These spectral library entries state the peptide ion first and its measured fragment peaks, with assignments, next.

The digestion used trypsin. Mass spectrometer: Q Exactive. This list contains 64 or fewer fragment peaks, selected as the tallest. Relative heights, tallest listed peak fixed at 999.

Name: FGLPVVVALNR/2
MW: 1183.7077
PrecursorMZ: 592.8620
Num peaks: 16
169.133 432 PV-CO internal
175.119 94 y1
187.144 66
197.128 531 PV internal
205.097 227 b2
285.008 39
296.196 229 PVV internal
318.181 21 b3
355.069 268
402.245 57 y3
434.273 469 y8 2+
473.282 326 y4
572.351 460 y5
671.419 869 y6
770.486 178 y7
867.539 999 y8
Confidence: 0.99